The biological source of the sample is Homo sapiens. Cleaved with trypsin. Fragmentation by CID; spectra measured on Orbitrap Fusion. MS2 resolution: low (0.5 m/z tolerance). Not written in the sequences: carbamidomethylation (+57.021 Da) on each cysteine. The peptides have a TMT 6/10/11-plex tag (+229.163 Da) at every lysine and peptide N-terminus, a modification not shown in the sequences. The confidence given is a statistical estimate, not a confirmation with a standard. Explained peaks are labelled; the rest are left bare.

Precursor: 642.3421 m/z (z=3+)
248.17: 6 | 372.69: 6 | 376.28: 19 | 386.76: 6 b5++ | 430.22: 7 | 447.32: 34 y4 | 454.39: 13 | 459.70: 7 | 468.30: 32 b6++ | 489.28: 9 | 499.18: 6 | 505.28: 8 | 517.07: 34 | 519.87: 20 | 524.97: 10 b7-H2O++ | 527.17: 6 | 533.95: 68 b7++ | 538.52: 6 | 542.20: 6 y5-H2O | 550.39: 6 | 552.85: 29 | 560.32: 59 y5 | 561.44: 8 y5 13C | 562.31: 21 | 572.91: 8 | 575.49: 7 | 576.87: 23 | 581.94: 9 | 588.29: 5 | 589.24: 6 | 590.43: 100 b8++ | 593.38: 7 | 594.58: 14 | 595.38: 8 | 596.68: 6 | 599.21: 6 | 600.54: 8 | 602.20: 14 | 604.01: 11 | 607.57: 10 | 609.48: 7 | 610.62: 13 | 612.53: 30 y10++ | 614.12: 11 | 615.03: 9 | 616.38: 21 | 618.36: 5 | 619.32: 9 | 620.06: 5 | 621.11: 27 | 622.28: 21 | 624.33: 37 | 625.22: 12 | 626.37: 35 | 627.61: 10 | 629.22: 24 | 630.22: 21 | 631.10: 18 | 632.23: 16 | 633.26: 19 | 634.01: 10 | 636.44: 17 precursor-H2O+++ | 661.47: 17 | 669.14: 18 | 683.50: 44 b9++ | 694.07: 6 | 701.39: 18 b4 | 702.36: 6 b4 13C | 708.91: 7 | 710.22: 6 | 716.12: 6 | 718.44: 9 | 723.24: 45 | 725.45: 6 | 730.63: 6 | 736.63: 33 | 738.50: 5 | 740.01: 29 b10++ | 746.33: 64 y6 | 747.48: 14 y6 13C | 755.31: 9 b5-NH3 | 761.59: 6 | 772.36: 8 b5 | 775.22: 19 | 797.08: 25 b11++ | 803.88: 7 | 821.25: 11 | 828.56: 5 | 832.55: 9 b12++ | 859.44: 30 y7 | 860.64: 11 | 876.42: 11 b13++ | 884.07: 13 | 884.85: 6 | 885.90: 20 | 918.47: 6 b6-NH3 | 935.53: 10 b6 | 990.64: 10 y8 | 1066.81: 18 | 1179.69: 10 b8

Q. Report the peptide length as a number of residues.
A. Residue count: 14.

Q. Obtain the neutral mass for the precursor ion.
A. With 1.00728 as the proton mass, (m/z − 1.00728) × 3 = 1924.004 Da.

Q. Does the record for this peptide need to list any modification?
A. None.

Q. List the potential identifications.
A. RPMSAYMLWLNASR
Conf.: 0.99

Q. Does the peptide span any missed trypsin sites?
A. None present.

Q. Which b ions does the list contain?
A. b4, b5, b6, b7, b8, b9, b10, b11, b12 and b13.